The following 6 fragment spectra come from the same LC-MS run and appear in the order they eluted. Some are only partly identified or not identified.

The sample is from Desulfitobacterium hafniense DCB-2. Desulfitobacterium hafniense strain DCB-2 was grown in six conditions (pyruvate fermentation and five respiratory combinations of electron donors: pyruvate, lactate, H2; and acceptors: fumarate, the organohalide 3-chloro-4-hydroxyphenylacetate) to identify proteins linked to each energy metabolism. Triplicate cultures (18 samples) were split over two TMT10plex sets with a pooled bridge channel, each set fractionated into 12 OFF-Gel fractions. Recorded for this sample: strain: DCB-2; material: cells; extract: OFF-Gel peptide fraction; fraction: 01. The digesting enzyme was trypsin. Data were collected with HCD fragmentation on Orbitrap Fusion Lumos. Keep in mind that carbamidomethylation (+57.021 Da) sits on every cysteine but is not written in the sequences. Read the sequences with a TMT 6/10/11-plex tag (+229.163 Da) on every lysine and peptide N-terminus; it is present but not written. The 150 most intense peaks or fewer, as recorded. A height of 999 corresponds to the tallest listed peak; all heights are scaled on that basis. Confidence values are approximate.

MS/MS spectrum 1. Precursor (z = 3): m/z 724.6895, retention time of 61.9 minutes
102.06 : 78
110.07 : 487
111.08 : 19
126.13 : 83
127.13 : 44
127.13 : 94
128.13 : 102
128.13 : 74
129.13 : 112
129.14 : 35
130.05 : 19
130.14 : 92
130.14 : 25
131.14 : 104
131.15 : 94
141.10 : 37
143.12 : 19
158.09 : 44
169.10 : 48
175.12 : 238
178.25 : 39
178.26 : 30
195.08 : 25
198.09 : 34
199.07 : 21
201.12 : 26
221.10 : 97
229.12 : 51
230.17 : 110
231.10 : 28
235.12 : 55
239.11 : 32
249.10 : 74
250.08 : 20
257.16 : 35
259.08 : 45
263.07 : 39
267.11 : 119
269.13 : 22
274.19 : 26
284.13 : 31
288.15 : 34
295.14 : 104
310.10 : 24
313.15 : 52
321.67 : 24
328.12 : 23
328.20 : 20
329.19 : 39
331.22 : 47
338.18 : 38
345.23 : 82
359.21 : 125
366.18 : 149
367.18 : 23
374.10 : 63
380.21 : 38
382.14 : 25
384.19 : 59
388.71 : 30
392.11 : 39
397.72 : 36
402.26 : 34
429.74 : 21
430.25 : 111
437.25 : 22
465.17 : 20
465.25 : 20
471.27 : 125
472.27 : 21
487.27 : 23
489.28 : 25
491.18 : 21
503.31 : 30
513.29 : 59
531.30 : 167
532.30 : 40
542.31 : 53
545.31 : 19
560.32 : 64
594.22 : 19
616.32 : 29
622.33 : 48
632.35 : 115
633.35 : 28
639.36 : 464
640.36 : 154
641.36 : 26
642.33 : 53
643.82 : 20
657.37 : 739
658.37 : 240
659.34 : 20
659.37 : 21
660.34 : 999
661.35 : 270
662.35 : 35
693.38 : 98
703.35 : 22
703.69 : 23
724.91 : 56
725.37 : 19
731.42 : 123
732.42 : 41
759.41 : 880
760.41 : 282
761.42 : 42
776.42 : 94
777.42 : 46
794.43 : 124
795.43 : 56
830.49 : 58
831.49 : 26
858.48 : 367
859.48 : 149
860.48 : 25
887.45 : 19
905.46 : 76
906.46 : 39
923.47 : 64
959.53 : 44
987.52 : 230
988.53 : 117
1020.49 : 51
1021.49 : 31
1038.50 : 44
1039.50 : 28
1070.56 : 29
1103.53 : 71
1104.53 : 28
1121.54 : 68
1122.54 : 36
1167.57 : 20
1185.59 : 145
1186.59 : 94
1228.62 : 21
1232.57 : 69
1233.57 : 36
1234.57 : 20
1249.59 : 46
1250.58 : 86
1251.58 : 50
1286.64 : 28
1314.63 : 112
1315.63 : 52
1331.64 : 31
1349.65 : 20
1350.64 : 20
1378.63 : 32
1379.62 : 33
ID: not identified

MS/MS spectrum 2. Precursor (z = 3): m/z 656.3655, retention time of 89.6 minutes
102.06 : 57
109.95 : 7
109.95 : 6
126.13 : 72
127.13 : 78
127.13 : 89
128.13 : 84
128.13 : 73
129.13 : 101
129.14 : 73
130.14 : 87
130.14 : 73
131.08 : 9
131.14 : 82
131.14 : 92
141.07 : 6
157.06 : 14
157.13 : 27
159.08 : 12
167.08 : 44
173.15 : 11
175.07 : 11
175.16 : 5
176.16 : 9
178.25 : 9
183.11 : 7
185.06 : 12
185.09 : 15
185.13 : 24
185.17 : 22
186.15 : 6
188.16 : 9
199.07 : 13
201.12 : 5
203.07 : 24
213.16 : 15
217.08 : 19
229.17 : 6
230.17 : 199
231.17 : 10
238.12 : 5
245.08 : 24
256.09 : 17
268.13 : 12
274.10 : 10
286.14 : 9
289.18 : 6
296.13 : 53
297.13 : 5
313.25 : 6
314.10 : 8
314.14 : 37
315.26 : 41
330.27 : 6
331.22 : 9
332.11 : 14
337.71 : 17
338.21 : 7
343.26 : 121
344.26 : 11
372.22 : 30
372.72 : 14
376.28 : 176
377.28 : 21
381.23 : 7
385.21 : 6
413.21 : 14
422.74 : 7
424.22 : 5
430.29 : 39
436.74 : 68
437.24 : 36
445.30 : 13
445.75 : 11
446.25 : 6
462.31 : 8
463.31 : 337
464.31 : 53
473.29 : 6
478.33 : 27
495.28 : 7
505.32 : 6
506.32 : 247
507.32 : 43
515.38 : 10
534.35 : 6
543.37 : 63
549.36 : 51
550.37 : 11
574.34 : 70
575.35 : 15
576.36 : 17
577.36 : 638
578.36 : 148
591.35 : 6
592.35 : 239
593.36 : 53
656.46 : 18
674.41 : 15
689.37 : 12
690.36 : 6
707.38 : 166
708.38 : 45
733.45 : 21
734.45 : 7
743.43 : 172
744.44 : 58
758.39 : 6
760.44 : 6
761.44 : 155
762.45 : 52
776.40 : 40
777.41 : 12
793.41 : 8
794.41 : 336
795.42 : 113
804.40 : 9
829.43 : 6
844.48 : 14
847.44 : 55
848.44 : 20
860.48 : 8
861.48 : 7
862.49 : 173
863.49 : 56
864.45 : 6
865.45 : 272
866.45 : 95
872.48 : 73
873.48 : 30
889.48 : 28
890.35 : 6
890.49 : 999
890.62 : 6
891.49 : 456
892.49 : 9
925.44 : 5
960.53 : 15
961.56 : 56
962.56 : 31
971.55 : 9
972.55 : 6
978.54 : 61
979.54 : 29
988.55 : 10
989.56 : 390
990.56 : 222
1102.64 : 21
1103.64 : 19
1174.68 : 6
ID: LYAPSEVIASN(deam)ESK
Match confidence: very strong
Lower-ranked matches: n/a
Theoretical neutral mass: 1966.0665 Da
Matched peaks: 890.49 is b6 | 577.36 is b3 | 891.49 is b6 isotope | 989.56 is b7 | 463.31 is y2 | 794.41 is y5 | 865.45 is y6 | 506.32 is b2 | 592.35 is y3 | 990.56 is b7 isotope | 230.17 is cleaved tag | 376.28 is y1 | 862.49 is a6 | 743.43 is b5-H2O | 707.38 is y4 | 761.44 is b5 | 578.36 is b3 isotope | 343.26 is b1 | 795.42 is y5 isotope | 129.13 is tag reporter | 866.45 is y6 isotope | 131.14 is tag reporter | 127.13 is tag reporter | 130.14 is tag reporter | 128.13 is tag reporter | 131.14 is tag reporter | 127.13 is tag reporter | 129.14 is tag reporter | 872.48 is b6-H2O | 128.13 is tag reporter | 130.14 is tag reporter | 126.13 is tag reporter | 574.34 is y3-H2O | 978.54 is y7 | 744.44 is b5-H2O isotope | 102.06 is E immonium | 863.49 is a6 isotope | 961.56 is a7 | 847.44 is y6-H2O | 296.13 is internal-PSE-H2O | 464.31 is y2 isotope | 593.36 is y3 isotope | 762.45 is b5 isotope | 549.36 is a3 | 708.38 is y4 isotope | 167.08 is internal-PS-H2O | 507.32 is b2 isotope | 315.26 is a1 | 776.40 is y5-H2O | 314.14 is internal-PSE | 962.56 is a7 isotope | 873.48 is b6-H2O isotope | 979.54 is y7 isotope | 478.33 is a2 | 157.13 is internal-IA-CO | 245.08 is internal-N(deam)E | 185.13 is internal-IA | 203.07 is internal-SN(deam) | 185.17 is internal-VI-CO | 733.45 is a5 | 377.28 is y1 isotope | 1102.64 is b8 | 848.44 is y6-H2O isotope | 217.08 is internal-SE | 1103.64 is b8 isotope | 256.09 is internal-ASN(deam)-H2O | 213.16 is internal-VI | 185.09 is internal-PS | 960.53 is y7-H2O | 674.41 is b4 | 575.35 is y3-H2O isotope | 332.11 is internal-SN(deam)E | 413.21 is internal-PSEV | 445.30 is y2-H2O | 199.07 is internal-SE-H2O | 689.37 is y4-H2O | 159.08 is internal-AS | 777.41 is y5-H2O isotope | 185.06 is internal-SN(deam)-H2O | 550.37 is a3 isotope | 344.26 is b1 isotope | 175.07 is internal-SN(deam)-CO | 231.17 is cleaved tag isotope | 274.10 is internal-ASN(deam) | 971.55 is b7-H2O | 131.08 is internal-AS-CO | 892.49 is b6 2nd isotope | 314.10 is internal-SN(deam)E-H2O | 734.45 is a5 isotope | 141.07 is internal-AS-H2O | 690.36 is y4-NH3 | 972.55 is b7-H2O isotope | 297.13 is internal-PSE-H2O isotope | 424.22 is y6-H2O 2+

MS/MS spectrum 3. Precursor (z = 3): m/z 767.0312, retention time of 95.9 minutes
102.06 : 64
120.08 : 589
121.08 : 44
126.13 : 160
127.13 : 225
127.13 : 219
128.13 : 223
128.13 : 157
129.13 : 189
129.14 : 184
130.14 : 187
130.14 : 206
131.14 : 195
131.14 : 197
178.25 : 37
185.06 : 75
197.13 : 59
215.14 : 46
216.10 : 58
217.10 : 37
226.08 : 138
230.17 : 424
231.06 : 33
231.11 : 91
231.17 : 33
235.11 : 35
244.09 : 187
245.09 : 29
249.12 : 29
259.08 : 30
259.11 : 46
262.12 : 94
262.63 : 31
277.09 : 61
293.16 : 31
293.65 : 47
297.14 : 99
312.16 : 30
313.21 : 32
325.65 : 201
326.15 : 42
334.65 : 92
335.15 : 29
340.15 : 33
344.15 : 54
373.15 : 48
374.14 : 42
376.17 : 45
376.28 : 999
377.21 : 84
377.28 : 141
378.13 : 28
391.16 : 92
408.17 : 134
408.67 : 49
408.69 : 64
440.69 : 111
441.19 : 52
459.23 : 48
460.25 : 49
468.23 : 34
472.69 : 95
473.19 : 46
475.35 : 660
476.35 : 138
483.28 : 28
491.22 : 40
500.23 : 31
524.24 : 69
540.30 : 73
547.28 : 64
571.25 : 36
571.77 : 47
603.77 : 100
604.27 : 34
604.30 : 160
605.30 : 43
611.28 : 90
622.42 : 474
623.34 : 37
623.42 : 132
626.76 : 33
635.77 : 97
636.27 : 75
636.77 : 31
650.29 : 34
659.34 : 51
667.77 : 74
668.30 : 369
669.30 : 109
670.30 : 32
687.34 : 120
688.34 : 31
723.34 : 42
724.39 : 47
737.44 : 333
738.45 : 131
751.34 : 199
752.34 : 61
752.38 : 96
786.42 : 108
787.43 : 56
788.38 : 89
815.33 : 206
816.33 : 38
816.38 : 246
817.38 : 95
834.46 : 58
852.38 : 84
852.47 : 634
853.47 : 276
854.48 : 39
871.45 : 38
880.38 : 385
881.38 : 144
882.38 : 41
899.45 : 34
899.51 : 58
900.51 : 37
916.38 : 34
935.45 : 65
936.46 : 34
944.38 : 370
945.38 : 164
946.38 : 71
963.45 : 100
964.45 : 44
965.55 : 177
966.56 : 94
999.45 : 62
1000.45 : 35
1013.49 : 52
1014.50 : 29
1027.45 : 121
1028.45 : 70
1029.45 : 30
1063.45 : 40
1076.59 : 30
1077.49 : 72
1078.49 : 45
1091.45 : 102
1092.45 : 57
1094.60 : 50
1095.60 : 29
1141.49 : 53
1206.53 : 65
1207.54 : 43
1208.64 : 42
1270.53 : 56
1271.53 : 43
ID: MM(diox)SGM(ox)EFNEIDDFVK
Match confidence: weak
Lower-ranked matches: M(diox)MSGM(ox)EFNEIDDFVK (weak)
Positional isomers that this scan does not fully resolve.
Matched peaks, assuming the first: 376.28 is y1 | 475.35 is y2 | 852.47 is y5 | 120.08 is F immonium | 622.42 is y3 | 230.17 is cleaved tag | 880.38 is b6-CH4SO | 944.38 is b6 | 668.30 is b4 | 737.44 is y4 | 853.47 is y5 isotope | 127.13 is tag reporter | 128.13 is tag reporter | 127.13 is tag reporter | 130.14 is tag reporter | 815.33 is b5 | 751.34 is b5-CH4SO | 131.14 is tag reporter | 131.14 is tag reporter | 129.13 is tag reporter | 130.14 is tag reporter | 244.09 is internal-NE | 129.14 is tag reporter | 965.55 is y6 | 945.38 is b6 isotope | 126.13 is tag reporter | 128.13 is tag reporter | 881.38 is b6-CH4SO isotope | 377.28 is y1 isotope | 476.35 is y2 isotope | 226.08 is internal-NE-H2O | 623.42 is y3 isotope | 738.45 is y4 isotope | 1027.45 is b7-CH4SO | 669.30 is b4 isotope | 1091.45 is b7 | 966.56 is y6 isotope | 262.12 is internal-FN | 391.16 is internal-EFN | 611.28 is b3 | 946.38 is b6 2nd isotope | 1028.45 is b7-CH4SO isotope | 524.24 is b2 | 102.06 is E immonium | 277.09 is internal-M(ox)E | 752.34 is b5-CH4SO isotope | 216.10 is internal-NE-CO | 834.46 is y5-H2O | 1092.45 is b7 isotope | 1270.53 is b9-CH4SO | 344.15 is internal-IDD | 1141.49 is b8-CH4SO | 1094.60 is y7 | 373.15 is internal-EFN-H2O | 473.19 is internal-EIDD | 121.08 is F immonium isotope | 1271.53 is b9-CH4SO isotope | 1208.64 is y8 | 882.38 is b6-CH4SO 2nd isotope | 1063.45 is a7 | 854.48 is y5 2nd isotope | 816.33 is b5 isotope | 916.38 is a6 | 650.29 is b4-H2O | 231.17 is cleaved tag isotope | 231.06 is internal-DD | 1076.59 is y7-H2O | 1029.45 is b7-CH4SO 2nd isotope | 259.08 is internal-M(ox)E-H2O | 1095.60 is y7 isotope | 483.28 is y6 2+ | 378.13 is internal-DDF

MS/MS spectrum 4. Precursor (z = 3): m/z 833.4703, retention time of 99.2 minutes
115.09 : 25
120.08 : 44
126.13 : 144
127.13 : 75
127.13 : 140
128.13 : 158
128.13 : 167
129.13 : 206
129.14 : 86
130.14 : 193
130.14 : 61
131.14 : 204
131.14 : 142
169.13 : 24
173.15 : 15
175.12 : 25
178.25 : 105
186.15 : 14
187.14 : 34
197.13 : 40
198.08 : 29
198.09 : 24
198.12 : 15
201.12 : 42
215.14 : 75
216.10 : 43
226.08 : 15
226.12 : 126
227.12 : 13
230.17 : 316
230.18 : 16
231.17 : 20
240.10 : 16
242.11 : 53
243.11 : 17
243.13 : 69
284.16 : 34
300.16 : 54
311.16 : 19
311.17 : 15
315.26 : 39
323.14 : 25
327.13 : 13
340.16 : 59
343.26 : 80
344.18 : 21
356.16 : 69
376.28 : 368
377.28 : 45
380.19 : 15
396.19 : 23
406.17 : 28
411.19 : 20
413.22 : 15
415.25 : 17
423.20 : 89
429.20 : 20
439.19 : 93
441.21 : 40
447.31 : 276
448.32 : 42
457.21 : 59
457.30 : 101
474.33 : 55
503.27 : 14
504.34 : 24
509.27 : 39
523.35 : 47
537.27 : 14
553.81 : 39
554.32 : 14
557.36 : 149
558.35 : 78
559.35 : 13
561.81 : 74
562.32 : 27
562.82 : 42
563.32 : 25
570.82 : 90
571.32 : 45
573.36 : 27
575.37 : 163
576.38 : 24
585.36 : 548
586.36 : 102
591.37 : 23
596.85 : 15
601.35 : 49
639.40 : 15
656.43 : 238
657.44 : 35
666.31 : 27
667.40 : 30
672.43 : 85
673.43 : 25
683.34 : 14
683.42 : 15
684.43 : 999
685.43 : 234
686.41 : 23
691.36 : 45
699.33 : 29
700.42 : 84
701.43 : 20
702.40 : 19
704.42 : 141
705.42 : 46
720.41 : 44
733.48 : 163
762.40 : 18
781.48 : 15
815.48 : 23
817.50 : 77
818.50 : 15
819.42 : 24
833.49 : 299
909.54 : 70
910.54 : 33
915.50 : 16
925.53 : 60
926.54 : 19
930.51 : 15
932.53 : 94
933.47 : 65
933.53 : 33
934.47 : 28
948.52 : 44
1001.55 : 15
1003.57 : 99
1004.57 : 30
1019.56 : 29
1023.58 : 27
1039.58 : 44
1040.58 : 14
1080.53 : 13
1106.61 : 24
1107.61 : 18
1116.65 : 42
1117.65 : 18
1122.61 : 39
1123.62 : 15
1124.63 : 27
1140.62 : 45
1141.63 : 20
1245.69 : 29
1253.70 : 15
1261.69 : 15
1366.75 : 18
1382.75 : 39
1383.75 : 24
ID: INQVP(ox)QNTIEIADLEQAK
Match confidence: weak
Lower-ranked matches: n/a
Matched peaks: 684.43 is b4 | 585.36 is b3 | 376.28 is y1 | 230.17 is cleaved tag | 447.31 is y2 | 656.43 is a4 | 685.43 is b4 isotope | 129.13 is tag reporter | 131.14 is tag reporter | 130.14 is tag reporter | 128.13 is tag reporter | 575.37 is y3 | 128.13 is tag reporter | 557.36 is a3 | 126.13 is tag reporter | 131.14 is tag reporter | 704.42 is y4 | 127.13 is tag reporter | 586.36 is b3 isotope | 457.30 is b2 | 1003.57 is y7 | 932.53 is y6 | 129.14 is tag reporter | 343.26 is b1 | 558.35 is y3-NH3 | 817.50 is y5 | 127.13 is tag reporter | 215.14 is internal-TI | 243.13 is internal-IE | 356.16 is internal-P(ox)QN | 130.14 is tag reporter | 925.53 is b6 | 457.21 is internal-P(ox)QNT | 300.16 is internal-IAD | 242.11 is internal-P(ox)Q | 705.42 is y4 isotope | 377.28 is y1 isotope | 1140.62 is b8 | 948.52 is y15-H2O 2+ | 1039.58 is b7 | 216.10 is internal-NT | 448.32 is y2 isotope | 1116.65 is y8 | 197.13 is internal-TI-H2O | 1382.75 is b10 | 315.26 is a1 | 1122.61 is b8-H2O | 657.44 is a4 isotope | 187.14 is internal-TI-CO | 933.53 is y6 isotope | 1004.57 is y7 isotope | 667.40 is b4-NH3 | 1245.69 is y9 | 699.33 is internal-P(ox)QNTIE | 198.09 is internal-NT-H2O | 576.38 is y3 isotope | 1383.75 is b10 isotope | 686.41 is y4-H2O | 344.18 is internal-TIE | 231.17 is cleaved tag isotope | 429.20 is internal-EIAD | 1141.63 is b8 isotope | 926.54 is b6 isotope | 1117.65 is y8 isotope | 243.11 is internal-NQ | 915.50 is y6-NH3 | 818.50 is y5 isotope | 1123.62 is b8-H2O isotope | 1253.70 is b9 | 1040.58 is b7 isotope | 559.35 is y3-NH3 isotope

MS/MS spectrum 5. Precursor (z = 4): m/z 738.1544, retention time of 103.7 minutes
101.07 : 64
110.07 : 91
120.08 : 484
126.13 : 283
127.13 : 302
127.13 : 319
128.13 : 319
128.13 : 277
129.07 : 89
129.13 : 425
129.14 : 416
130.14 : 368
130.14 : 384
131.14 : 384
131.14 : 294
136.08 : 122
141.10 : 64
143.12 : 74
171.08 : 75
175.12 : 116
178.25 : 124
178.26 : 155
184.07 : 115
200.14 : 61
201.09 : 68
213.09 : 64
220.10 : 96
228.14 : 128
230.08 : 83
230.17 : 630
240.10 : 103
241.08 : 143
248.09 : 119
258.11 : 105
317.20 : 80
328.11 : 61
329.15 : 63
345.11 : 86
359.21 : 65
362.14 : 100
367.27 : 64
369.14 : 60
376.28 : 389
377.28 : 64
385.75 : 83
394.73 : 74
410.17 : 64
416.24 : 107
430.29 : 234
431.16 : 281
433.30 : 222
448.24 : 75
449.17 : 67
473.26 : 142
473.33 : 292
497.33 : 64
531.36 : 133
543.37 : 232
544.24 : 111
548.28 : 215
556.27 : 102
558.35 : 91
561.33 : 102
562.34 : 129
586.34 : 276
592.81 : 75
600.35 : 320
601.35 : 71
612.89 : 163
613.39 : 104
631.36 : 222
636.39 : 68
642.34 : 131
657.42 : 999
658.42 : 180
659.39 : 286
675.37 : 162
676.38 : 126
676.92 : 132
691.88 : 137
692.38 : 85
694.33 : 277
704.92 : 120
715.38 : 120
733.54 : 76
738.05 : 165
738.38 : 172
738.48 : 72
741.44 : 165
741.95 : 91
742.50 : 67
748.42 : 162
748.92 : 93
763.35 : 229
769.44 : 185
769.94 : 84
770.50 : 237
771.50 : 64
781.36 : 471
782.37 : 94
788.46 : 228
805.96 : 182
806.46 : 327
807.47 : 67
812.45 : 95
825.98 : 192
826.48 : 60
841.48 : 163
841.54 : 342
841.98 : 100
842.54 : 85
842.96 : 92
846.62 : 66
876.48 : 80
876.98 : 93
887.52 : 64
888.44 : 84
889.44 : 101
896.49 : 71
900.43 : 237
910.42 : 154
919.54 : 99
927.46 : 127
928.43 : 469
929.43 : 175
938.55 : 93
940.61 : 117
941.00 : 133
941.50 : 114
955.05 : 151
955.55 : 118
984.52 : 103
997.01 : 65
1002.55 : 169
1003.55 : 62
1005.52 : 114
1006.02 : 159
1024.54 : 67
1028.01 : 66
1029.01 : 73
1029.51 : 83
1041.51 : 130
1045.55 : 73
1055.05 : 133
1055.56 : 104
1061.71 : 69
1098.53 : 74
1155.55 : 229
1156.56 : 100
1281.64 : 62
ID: ENIPTEAVEKDFQELANEGK with an M+1 precursor
Match confidence: strong
Lower-ranked matches: n/a
Theoretical neutral mass: 2947.5747 Da
Matched peaks: 230.17 is cleaved tag | 120.08 is F immonium | 129.13 is tag reporter | 129.14 is tag reporter | 376.28 is y1 | 131.14 is tag reporter | 130.14 is tag reporter | 130.14 is tag reporter | 127.13 is tag reporter | 128.13 is tag reporter | 127.13 is tag reporter | 131.14 is tag reporter | 126.13 is tag reporter | 128.13 is tag reporter | 586.34 is b3 | 433.30 is y2 | 473.26 is b2 | 562.34 is y3 | 984.52 is b7 | 842.96 is b11 2+ | 558.35 is a3 | 359.21 is b1 | 377.28 is y1 isotope | 101.07 is Q immonium

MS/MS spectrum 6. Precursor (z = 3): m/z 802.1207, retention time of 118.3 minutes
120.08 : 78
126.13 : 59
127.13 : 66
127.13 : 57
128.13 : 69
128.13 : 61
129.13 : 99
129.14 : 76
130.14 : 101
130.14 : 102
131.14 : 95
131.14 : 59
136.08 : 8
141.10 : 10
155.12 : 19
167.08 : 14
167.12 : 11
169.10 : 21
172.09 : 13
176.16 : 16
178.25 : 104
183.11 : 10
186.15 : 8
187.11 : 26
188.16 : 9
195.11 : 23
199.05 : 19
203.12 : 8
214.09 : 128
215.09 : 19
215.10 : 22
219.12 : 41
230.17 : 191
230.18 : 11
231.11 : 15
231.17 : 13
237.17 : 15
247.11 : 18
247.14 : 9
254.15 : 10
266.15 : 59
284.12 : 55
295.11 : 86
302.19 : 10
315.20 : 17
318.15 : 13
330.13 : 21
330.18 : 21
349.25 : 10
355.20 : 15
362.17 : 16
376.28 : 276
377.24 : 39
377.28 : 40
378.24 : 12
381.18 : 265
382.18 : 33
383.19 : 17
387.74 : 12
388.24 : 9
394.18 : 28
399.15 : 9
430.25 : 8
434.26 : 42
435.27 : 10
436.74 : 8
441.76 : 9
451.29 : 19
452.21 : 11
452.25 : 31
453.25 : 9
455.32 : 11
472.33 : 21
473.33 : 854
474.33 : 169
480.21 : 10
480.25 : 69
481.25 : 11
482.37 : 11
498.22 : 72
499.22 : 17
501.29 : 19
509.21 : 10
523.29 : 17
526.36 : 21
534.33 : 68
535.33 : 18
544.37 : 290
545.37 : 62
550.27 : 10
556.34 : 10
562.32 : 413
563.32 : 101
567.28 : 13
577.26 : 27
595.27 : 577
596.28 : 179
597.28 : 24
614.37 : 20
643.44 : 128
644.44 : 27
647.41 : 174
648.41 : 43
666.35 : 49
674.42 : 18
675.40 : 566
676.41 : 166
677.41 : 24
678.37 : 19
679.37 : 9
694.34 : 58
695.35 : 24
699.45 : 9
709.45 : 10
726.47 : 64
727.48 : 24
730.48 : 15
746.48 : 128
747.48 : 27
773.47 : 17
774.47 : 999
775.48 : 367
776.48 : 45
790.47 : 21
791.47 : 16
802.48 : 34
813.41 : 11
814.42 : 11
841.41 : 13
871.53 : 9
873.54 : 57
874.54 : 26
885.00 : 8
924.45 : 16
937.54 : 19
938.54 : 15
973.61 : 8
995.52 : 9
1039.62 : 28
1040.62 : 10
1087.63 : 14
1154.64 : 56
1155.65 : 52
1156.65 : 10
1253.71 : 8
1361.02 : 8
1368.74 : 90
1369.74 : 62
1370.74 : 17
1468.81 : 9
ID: FGQIVPPADVDVFM(ox)VAPK
Match confidence: very strong
Lower-ranked matches: n/a
Theoretical neutral mass: 2403.3278 Da | Specificity: one end was not made by the enzyme
Matched peaks: 774.47 is b5 | 473.33 is y2 | 595.27 is internal-PPADVD | 675.40 is b4 | 562.32 is b3 | 775.48 is b5 isotope | 544.37 is y3 | 376.28 is y1 | 381.18 is internal-PPAD | 230.17 is cleaved tag | 596.28 is internal-PPADVD isotope | 647.41 is a4 | 474.33 is y2 isotope | 676.41 is b4 isotope | 643.44 is y4 | 746.48 is a5 | 130.14 is tag reporter | 563.32 is b3 isotope | 130.14 is tag reporter | 129.13 is tag reporter | 131.14 is tag reporter | 1368.74 is b11 | 295.11 is internal-FM(ox) | 120.08 is F immonium | 129.14 is tag reporter | 498.22 is internal-PADVD | 480.25 is internal-PPADV | 128.13 is tag reporter | 534.33 is a3 | 127.13 is tag reporter | 726.47 is y5-CH4SO | 1369.74 is b11 isotope | 545.37 is y3 isotope | 128.13 is tag reporter | 266.15 is internal-PPA | 131.14 is tag reporter | 126.13 is tag reporter | 127.13 is tag reporter | 873.54 is y6-CH4SO | 1154.64 is b9 | 284.12 is internal-PAD | 1155.65 is b9 isotope | 776.48 is b5 2nd isotope | 648.41 is a4 isotope | 434.26 is b2 | 219.12 is internal-M(ox)V-CO | 377.28 is y1 isotope | 377.24 is b1 | 382.18 is internal-PPAD isotope | 394.18 is internal-VFM(ox) | 1039.62 is b8 | 747.48 is a5 isotope | 644.44 is y4 isotope | 187.11 is internal-DV-CO | 874.54 is y6-CH4SO isotope | 727.48 is y5-CH4SO isotope | 677.41 is b4 2nd isotope | 597.28 is internal-PPADVD 2nd isotope | 195.11 is internal-PP | 215.10 is internal-DV | 330.13 is internal-DVD | 169.10 is internal-PA | 790.47 is y5 | 526.36 is y3-H2O | 937.54 is y6 | 247.11 is internal-M(ox)V | 535.33 is a3 isotope | 1370.74 is b11 2nd isotope | 383.19 is internal-PADV | 499.22 is internal-PADVD isotope | 362.17 is internal-DVF | 791.47 is y5 isotope | 237.17 is y2 2+ | 938.54 is y6 isotope | 1087.63 is y8-CH4SO | 318.15 is internal-M(ox)VA | 231.17 is cleaved tag isotope | 378.24 is b1 isotope | 481.25 is internal-PPADV isotope | 455.32 is y2-H2O | 167.12 is internal-PP-CO | 1156.65 is b9 2nd isotope | 1040.62 is b8 isotope | 141.10 is internal-PA-CO | 509.21 is internal-DVFM(ox) | 349.25 is a1 | 435.27 is b2 isotope | 871.53 is b6 | 247.14 is internal-VF | 1253.71 is b10